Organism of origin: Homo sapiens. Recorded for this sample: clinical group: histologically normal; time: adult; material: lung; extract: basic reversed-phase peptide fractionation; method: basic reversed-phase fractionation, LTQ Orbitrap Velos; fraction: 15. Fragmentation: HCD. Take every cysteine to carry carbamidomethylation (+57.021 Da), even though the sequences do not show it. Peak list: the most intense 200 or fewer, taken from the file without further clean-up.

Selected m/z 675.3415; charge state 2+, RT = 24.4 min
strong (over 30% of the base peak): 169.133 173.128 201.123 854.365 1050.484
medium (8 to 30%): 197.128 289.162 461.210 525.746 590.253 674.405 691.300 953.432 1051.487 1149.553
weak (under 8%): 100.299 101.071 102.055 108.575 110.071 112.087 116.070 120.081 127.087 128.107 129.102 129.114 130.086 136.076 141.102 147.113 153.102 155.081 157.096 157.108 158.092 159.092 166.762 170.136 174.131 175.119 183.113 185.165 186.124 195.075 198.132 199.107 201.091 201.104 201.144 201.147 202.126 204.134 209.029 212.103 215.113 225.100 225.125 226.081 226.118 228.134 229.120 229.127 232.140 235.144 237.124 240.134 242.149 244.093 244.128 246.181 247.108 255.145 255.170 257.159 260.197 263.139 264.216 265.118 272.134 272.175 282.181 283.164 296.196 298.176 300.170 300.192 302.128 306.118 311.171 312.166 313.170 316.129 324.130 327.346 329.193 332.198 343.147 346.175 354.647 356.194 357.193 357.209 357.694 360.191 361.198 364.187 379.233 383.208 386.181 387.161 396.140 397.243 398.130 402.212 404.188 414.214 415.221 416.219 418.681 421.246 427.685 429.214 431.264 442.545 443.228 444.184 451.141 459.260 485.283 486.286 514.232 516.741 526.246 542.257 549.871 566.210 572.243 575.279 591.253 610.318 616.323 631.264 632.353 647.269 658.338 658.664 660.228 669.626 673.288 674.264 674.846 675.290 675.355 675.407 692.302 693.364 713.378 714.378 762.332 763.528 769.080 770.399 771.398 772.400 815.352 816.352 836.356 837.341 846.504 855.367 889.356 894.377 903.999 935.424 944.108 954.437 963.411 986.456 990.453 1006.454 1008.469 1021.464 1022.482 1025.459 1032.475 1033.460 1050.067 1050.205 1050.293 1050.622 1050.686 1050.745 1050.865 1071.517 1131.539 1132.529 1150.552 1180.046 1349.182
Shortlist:
  TVVPVYTEGDGGR, probability 0.99
Elemental formula: C58H92N16O21
Precursor error: +4.6 ppm
Share of listed intensity explained: 83%
Backbone bonds with an ion: 11 of 12
From protein: Collagen alpha-1(XII) chain (COL12A1, Q99715)
Precursor neutral mass: 1348.668 Da
Residues whose order the peaks leave open: T1-V2
Marked peaks: Imm-E 102.055, Imm-R-NH3 112.087, Imm-R 129.114, Imm-Y 136.076, y1-H2O 157.108, y1-NH3 158.092, int VP-CO 169.133, int VP-CO iso1 170.136, a2 173.128, a2 iso1 174.131, y1 175.119, b2-H2O 183.113, int VP 197.128, int VP iso1 198.132, b2 201.123, b2 iso1 202.126, y2-NH3 215.113, y2 232.140, int VY-CO 235.144, int YT-CO 237.124, int YT-H2O 247.108, int VY 263.139, int YT 265.118, y3-NH3 272.134, b3-H2O 282.181, y3 289.162, int VVP 296.196, b3 300.192, int VYT-H2O 346.175, int PVY 360.191, int PVY iso1 361.198, int VYT 364.187, b4-H2O 379.233, y4-H2O 386.181, y4-NH3 387.161, b4 397.243, y4 404.188, y8-H2O^2 418.681, y8^2 427.685, y5-NH3 444.184, int VPVY 459.260, y5 461.210, y10-H2O^2 516.741, y10^2 525.746, y10^2 iso1 526.246, y6-H2O 572.243, y11^2 575.279, y6 590.253, y6 iso1 591.253, y7-H2O 673.288, y7 691.300, y7 iso1 692.302, y8-H2O 836.356, y8-NH3 837.341, y8 854.365, y8 iso1 855.367, y9-H2O 935.424, y9 953.432, y9 iso1 954.437, y10-H2O 1032.475, y10-NH3 1033.460, y10 1050.484, y11-H2O 1131.539, y11 1149.553, y11 iso1 1150.552